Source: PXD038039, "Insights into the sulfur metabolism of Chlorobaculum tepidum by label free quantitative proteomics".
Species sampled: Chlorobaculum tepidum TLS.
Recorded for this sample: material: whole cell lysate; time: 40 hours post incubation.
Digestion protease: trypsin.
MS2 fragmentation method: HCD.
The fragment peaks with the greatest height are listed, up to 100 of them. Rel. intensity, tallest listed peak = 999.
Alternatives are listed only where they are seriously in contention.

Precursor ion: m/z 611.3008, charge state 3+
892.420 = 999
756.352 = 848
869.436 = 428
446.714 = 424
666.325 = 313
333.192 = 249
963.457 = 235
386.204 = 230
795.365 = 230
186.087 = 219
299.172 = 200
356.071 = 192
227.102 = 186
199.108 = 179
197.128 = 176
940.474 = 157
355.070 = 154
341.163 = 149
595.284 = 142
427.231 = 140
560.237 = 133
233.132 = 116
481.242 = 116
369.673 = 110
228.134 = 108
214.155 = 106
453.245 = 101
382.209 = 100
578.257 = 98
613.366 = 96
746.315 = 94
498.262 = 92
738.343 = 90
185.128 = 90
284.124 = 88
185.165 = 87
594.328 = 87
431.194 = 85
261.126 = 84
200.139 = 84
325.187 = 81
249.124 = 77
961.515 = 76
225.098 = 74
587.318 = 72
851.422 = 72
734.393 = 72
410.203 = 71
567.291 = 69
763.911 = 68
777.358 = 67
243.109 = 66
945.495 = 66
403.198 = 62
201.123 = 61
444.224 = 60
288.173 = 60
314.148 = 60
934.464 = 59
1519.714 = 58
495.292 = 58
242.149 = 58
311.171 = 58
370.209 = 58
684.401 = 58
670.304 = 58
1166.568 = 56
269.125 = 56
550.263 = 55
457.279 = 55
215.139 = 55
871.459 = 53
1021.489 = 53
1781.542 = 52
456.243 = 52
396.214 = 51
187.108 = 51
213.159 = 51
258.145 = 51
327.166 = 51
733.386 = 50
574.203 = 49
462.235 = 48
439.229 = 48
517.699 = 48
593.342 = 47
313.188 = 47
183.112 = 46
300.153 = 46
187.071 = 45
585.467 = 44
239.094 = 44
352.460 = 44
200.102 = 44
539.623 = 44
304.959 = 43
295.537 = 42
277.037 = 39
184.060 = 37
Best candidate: KAADPESGIAPEGFEWK
Confidence in the match: high, 99%
Modified residues: none; Chemical formula: C83H122N20O27; Calculated mass: 1830.8788 Da; Precursor mass error: +0.9 ppm; Cleavages seen: 10 of 16; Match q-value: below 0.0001; Species: Chlorobaculum tepidum; Precursor neutral mass: 1830.881 Da; Residues the ladder does not order: K1-A2, A3-D4, P5-S7, G13-F14, W16-K17
Peak labels: 183.11 (b(2)-NH3), 185.13 (int. IA), 187.07 (int. AD), 199.11 (int. PE-CO), 200.14 (b(2)), 227.10 (int. PE), 242.15 (int. GIA), 258.15 (int. SGI), 284.12 (int. ADP), 333.19 (y(2)), 341.16 (b(7)-H2O 2+), 369.67 (b(8)-H2O 2+), 386.20 (b(4)), 431.19 (int. PEGF), 444.22 (y(3)-H2O), 446.71 (y(7) 2+), 462.24 (y(3)), 560.24 (int. PEGFE), 567.29 (y(10) 2+), 666.33 (y(5)), 738.34 (b(8)-H2O), 746.32 (int. PEGFEW), 756.35 (b(8)), 777.36 (y(6)-H2O), 795.37 (y(6)), 851.42 (b(9)-H2O), 869.44 (b(9)), 892.42 (y(7)), 940.47 (b(10)), 963.46 (y(8)), 1166.57 (b(12))